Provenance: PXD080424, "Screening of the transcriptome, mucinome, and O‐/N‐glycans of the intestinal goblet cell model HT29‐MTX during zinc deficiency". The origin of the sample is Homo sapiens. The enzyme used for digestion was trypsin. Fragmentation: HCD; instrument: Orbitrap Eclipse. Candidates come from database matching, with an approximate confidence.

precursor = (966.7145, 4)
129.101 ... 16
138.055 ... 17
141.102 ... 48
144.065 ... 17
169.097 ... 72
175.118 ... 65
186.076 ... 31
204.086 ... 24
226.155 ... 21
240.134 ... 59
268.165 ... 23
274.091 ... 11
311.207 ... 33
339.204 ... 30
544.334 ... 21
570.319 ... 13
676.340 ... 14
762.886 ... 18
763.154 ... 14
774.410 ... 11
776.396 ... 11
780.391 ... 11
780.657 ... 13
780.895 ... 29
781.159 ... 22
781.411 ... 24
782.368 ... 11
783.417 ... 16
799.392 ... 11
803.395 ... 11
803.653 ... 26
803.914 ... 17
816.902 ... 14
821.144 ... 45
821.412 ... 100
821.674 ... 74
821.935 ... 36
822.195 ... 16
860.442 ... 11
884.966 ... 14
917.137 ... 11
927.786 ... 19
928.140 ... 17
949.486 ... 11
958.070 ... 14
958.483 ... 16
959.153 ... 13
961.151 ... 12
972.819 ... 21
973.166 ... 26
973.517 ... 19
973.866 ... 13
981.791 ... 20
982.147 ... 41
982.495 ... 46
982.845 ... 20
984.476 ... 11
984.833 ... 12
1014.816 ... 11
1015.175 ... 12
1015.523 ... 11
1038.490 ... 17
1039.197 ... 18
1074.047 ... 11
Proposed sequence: unidentified
Observed mass: 3862.829 Da